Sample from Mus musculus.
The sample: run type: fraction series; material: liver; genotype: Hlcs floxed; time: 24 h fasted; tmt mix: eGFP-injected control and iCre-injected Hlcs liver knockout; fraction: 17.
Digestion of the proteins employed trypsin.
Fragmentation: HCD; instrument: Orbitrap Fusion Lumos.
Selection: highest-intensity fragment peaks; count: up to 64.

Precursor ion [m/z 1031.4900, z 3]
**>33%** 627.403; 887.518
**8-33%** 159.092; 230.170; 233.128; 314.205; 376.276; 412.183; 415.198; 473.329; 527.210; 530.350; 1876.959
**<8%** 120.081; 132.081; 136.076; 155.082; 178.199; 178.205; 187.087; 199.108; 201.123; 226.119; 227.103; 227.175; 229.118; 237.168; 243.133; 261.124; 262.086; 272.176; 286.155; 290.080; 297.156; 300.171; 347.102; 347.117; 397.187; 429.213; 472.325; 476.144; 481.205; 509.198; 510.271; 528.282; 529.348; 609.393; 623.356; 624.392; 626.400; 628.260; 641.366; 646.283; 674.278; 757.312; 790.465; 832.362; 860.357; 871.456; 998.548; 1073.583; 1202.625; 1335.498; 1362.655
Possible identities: {"EVWLLETPQADDFWC[Carbamidomethyl]EGEPYPGPK[TMT6plex]": 0.99}
Modifications: carbamidomethylation on C15 and a TMT 6/10/11-plex tag on K24
Calculated monoisotopic mass: 3091.4476 Da
Mass error: +0.2 ppm
Share of listed intensity explained: 88%
Cleavages seen: 14 of 23
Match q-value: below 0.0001
Taxon: Mus musculus
Measured neutral mass: 3091.448 Da
Stretches of unproven order: E1-V2, E6-T7, P8-W14, G17-E18
What each peak is: 120.08 = imm. F, 136.08 = imm. Y, 155.08 = int PG, 159.09 = imm. W, 199.11 = int TP, 201.12 = a2, 226.12 = int PQ, 227.10 = int EP, 227.18 = int LL, 229.12 = b2, 230.17 = intact tag, 233.13 = int PY-CO, 237.17 = y2++, 243.13 = int LE, 261.12 = int PY, 262.09 = int C[Carbamidomethyl]E-CO, 272.18 = int WL-CO, 286.16 = int VW, 290.08 = int C[Carbamidomethyl]E, 297.16 = int PQA, 300.17 = int WL, 314.21 = y4++, 347.10 = int C[Carbamidomethyl]EG, 347.12 = int WC[Carbamidomethyl], 376.28 = y1, 397.19 = b3-H2O, 412.18 = int PQAD, 415.20 = b3, 473.33 = y2, 476.14 = int C[Carbamidomethyl]EGE, 510.27 = b4-H2O, 527.21 = int PQADD, 528.28 = b4, 530.35 = y3, 609.39 = y4-H2O, 623.36 = b5-H2O, 627.40 = y4, 641.37 = b5, 674.28 = int PQADDF, 790.47 = y5, 871.46 = b7, 887.52 = y6, 998.55 = y7-H2O, 1073.58 = y8, 1202.63 = y9, 1362.66 = y10